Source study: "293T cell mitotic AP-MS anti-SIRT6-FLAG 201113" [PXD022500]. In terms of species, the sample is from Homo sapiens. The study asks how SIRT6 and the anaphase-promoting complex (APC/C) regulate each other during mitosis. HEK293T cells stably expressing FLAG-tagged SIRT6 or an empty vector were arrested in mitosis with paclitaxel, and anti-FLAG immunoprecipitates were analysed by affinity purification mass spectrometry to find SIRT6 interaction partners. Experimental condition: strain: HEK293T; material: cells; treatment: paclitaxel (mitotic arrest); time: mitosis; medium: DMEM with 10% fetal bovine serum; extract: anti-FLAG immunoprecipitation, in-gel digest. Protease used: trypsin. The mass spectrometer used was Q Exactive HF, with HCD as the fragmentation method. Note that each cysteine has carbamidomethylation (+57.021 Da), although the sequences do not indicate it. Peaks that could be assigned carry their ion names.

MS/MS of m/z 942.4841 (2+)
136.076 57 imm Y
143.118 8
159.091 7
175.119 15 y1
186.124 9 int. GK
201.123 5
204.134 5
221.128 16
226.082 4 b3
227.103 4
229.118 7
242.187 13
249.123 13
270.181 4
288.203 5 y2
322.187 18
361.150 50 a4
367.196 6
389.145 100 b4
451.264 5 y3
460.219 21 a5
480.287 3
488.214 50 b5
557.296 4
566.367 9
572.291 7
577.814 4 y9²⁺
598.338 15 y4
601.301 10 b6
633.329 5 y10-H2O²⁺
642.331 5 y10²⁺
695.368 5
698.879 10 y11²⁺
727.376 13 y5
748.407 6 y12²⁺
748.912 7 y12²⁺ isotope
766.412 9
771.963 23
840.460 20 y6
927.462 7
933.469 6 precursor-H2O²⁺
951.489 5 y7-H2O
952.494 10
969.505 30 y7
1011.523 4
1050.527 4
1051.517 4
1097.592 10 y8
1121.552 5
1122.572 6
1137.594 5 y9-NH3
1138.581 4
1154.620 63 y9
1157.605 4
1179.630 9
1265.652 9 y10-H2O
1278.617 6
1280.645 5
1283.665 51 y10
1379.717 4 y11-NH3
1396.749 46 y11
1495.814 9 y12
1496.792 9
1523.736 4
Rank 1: AD(-18.01)GYVLEGKELEFYLR (0.85)
Formula: C88H130N20O26 | Mass error: +3.8 ppm | Backbone bonds with an ion: 13 of 15 | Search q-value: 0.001 | Protein match: Small ribosomal subunit protein eS8 (RPS8, P62241) | Organism: Homo sapiens | Neutral mass: 1882.954 Da | Order not fixed by the main ion series: A1-G3